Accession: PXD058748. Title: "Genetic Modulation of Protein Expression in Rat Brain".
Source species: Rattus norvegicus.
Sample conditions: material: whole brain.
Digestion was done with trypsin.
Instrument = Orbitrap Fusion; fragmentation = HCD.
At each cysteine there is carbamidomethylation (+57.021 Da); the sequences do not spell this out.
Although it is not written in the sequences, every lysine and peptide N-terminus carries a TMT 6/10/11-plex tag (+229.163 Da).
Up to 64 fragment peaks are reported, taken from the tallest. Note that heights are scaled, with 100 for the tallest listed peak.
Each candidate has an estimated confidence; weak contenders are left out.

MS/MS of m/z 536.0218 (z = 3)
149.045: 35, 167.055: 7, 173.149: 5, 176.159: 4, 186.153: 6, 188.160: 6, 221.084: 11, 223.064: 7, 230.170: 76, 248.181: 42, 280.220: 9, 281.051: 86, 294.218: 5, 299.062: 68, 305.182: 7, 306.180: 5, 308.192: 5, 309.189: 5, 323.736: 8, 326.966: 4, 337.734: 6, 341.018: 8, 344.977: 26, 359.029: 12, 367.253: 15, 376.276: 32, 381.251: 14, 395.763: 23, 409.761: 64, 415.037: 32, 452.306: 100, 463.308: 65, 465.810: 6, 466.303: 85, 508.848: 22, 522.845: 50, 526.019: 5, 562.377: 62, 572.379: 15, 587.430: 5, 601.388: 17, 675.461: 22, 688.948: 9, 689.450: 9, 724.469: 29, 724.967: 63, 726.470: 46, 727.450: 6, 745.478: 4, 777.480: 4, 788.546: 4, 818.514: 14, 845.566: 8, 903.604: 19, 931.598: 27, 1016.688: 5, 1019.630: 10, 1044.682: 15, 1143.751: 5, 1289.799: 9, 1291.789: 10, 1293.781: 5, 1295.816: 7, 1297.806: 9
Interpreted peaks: 230.170 tag ion | 294.218 b1++ | 337.734 b2++ | 376.276 y1 | 381.251 b3++ | 409.761 b4++ | 463.308 y2 | 466.303 b5++ | 522.845 b6++ | 562.377 y3 | 572.379 b7++ | 587.430 b1 | 675.461 y4 | 788.546 y5 | 818.514 b4 | 845.566 y6 | 903.604 a5 | 931.598 b5 | 1016.688 a6 | 1019.630 y8 | 1044.682 b6 | 1143.751 b7
Best hit: KSSGLIVSK
How sure: confident, 99%
Modifications: only the fixed ones
Calculated mass: 1605.0434 Da
Error: +0.1 ppm
Bond coverage: 8 of 8
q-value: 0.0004
Protein: dipeptidyl-peptidase IV (Dpp9, A0A8I6GBE0)
Position in protein: 141-149
Protein's organism: Rattus norvegicus
Measured neutral mass: 1605.044 Da